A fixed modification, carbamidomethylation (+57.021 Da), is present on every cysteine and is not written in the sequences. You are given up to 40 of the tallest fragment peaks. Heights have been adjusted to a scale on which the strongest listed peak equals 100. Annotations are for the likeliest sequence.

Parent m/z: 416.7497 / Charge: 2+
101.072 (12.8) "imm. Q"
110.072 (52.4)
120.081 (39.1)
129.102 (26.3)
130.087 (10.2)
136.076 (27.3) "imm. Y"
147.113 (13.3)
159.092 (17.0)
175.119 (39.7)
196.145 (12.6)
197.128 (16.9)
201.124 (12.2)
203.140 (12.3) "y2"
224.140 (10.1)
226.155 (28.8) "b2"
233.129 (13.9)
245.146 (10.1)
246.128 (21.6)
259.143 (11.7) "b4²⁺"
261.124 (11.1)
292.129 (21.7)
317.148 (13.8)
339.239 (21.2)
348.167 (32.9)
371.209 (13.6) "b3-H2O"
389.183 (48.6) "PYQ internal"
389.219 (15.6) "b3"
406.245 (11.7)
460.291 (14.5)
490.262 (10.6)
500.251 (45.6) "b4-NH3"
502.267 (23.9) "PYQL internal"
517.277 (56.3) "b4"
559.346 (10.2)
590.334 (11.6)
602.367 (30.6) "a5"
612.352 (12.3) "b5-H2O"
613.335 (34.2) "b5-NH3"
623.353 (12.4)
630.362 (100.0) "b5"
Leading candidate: KPYQLIA (prob. 0.90)
Modifications: none | Theoretical neutral mass: 831.4854 Da | Precursor mass error: -0.7 ppm | Matched intensity: 50% | Cleavages seen: 4 of 6 | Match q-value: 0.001 | Source protein: Excitatory amino acid transporter 1 (SLC1A3, P43003) | Protein positions: 521-527 | Taxon: Homo sapiens | Specificity: one end was not made by the enzyme | Residues whose order the peaks leave open: K1-P2, I6-A7

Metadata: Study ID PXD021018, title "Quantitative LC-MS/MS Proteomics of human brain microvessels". Sampled organism(s): Homo sapiens. Recorded for this sample: material: brain microvessels; extract: tryptic peptides (FASP). Digestion of the proteins employed trypsin. MS2 spectra: HCD, acquired on Q Exactive HF.